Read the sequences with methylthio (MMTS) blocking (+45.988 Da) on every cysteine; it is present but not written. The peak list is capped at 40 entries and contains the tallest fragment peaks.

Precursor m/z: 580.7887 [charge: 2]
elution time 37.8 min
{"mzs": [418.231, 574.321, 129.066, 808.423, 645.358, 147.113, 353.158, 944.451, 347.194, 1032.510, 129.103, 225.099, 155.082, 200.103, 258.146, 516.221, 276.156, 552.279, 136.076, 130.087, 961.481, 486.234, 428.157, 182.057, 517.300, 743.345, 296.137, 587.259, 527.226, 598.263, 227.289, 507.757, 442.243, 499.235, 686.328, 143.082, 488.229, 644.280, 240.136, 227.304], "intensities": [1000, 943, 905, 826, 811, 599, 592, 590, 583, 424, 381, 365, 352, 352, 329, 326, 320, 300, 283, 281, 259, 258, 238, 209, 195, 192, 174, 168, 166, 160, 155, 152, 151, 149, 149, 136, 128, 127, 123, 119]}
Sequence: GAAH[Oxidation]YAGVAAEK
Estimated probability: 0.90
Error: +0.6 ppm | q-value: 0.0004 | Measured neutral mass: 1159.563 Da | Order not shown by the fragments: none
Annotation: 129.07: b2, 129.10: y1-H2O, 130.09: y1-NH3, 136.08: Imm-Y, 143.08: int AA, 147.11: y1, 200.10: b3, 225.10: int AH[Oxidation], 258.15: y2-H2O, 276.16: y2, 296.14: int AAH[Oxidation], 347.19: y3, 353.16: b4, 418.23: y4, 488.23: a5, 507.76: y10-H2O++, 516.22: b5, 517.30: y5, 552.28: y11++, 574.32: y6, 587.26: b6, 644.28: b7, 645.36: y7, 743.35: b8, 808.42: y8, 944.45: y9-NH3, 961.48: y9, 1032.51: y10

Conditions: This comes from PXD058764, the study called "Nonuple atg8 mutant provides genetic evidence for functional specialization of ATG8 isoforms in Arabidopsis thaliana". Origin (species): Arabidopsis thaliana. Proteolysis: trypsin. Acquisition details: instrument Orbitrap Exploris 480, fragmentation HCD.